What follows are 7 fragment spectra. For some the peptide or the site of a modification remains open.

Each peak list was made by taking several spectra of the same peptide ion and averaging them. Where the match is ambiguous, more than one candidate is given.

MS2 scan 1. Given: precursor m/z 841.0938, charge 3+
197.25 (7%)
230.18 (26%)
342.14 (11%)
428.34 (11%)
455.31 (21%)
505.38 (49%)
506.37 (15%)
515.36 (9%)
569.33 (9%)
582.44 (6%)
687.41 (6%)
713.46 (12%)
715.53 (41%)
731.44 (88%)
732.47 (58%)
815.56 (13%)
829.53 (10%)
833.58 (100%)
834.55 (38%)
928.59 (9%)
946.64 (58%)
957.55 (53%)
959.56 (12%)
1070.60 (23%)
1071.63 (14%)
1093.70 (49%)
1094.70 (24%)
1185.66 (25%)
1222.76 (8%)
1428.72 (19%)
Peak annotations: 505.38 = y5 | 732.47 = y7 | 833.58 = y8 | 946.64 = y9 | 1093.70 = y10 | 1222.76 = y11 | 428.34 = b4 | 515.36 = b5 | 731.44 = b7 | 957.55 = b9 | 1070.60 = b10 | 1185.66 = b11 | 1428.72 = b13 | 959.56 = b17(2+) | 815.56 = y8-H2O | 928.59 = y9-H2O | 713.46 = b7-H2O | 506.37 = y5 iso1 | 834.55 = y8 iso1 | 1071.63 = b10 iso1 | 1094.70 = y10 iso1
Match: KLDASTDPELDNEFLTQVSIASK (confident, 99%)
Explained intensity: 84%
Residues whose order the peaks leave open: K1-A4, T6-D7, P8-E9, S19-K23

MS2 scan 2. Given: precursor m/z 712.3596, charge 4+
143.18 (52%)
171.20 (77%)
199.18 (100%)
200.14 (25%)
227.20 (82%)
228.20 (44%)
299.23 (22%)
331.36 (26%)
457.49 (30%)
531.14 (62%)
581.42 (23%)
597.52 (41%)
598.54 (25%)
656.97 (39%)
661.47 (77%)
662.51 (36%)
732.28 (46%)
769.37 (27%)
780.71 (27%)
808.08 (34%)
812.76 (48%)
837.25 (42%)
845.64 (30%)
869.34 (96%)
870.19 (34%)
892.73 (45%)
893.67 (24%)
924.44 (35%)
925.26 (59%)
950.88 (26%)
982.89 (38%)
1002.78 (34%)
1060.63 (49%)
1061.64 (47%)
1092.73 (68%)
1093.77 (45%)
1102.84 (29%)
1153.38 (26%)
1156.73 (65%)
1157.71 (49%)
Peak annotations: 331.36 = y3 | 845.64 = y16(2+) | 1002.78 = y19(2+) | 1102.84 = y21(2+) | 1153.38 = y22(2+) | 769.37 = y22(3+) | 227.20 = b2 | 199.18 = a2
Match: IIDSLTSLANEHGGDHDAGQEIELALK (fairly confident, 90%)
Explained intensity: 20%
Residues whose order the peaks leave open: D3-L5, S7-L8, A9-E11, H12-L24, A25-K27

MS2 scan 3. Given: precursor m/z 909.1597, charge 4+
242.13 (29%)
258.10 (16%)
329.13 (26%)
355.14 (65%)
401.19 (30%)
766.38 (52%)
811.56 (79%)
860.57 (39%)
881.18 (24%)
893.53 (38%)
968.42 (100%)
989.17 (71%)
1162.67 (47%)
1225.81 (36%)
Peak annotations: 893.53 = y8 | 881.18 = y16(2+) | 989.17 = y18(2+) | 1225.81 = y22(2+) | 258.10 = a3 or y2-NH3
Match: GIDEVSLQQDVQTEDSEDHADGKEDQPAQHGQK (tentative, 60%); else something else (tentative, 40%)

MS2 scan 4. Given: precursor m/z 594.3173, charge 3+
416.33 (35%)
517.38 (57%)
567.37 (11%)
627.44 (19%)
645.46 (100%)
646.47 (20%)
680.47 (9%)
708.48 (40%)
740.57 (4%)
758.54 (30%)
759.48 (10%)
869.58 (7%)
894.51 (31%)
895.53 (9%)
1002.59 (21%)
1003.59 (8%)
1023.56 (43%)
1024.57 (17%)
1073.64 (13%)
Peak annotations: 416.33 = y4 | 517.38 = y5 | 645.46 = y6 | 758.54 = y7 | 1002.59 = y9 | 1073.64 = y10 | 708.48 = b6 | 894.51 = b8 | 1023.56 = b9 | 627.44 = y6-H2O | 740.57 = y7-H2O | 869.58 = y8-H2O | 567.37 = a5 | 680.47 = a6 | 646.47 = y6 iso1 | 759.48 = y7 iso1 | 895.53 = b8 iso1 | 1003.59 = y9 iso1 | 1024.57 = b9 iso1
Match: HNVLMIADEIQTGIAR (fairly confident, 90%)
Explained intensity: 100%
Residues whose order the peaks leave open: H1-I6, G13-R16

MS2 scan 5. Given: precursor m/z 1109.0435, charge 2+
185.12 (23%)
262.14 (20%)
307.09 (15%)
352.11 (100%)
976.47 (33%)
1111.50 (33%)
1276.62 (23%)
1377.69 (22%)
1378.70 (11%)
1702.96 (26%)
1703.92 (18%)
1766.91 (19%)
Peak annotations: 1766.91 = y14 | 352.11 = b3
Match: FGFVPDLTHYLYTNNM(ox)LR (tentative, 60%); else something else (tentative, 40%)

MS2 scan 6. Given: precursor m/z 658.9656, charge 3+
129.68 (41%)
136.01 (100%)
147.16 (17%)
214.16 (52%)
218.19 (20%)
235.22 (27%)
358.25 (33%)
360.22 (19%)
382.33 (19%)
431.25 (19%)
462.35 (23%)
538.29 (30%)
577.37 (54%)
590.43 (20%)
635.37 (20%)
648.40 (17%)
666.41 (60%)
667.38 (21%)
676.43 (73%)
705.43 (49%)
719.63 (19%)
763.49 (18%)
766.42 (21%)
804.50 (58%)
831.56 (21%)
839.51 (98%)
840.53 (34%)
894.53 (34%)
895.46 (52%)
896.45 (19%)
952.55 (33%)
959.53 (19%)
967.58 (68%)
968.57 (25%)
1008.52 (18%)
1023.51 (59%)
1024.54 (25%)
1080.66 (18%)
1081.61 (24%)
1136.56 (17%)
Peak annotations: 147.16 = y1 | 218.19 = y2 | 462.35 = y4 | 577.37 = y5 | 676.43 = y6 | 839.51 = y7 | 952.55 = y8 | 1081.61 = y9 | 666.41 = b5 | 763.49 = b6 | 382.33 = b6(2+) | 894.53 = b7 | 1023.51 = b8 | 1136.56 = b9 | 648.40 = b5-H2O | 136.01 = imm Y | 667.38 = b5 iso1 | 840.53 = y7 iso1 | 1024.54 = b8 iso1
Match: KFM(ox)QDPMEIYVDDEAK (confident, 99%)
Explained intensity: 53%
Residues whose order the peaks leave open: K1-D5, D13-E14

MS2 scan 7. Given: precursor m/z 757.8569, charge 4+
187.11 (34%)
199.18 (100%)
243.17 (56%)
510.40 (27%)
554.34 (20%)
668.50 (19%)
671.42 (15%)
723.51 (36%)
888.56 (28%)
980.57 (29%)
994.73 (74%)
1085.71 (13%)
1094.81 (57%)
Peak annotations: 510.40 = y4 | 668.50 = y11(2+) | 994.73 = y17(2+) | 1094.81 = y19(2+) | 1085.71 = y19-H2O(2+) | 199.18 = a2
Match: ILELEGGESLDVDAHDVFDHDPDLYSK (tentative, 60%); else something else (tentative, 40%)

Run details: Species sampled: Zea mays. Fragmentation = HCD. Fragment m/z values are accurate only to about 0.5.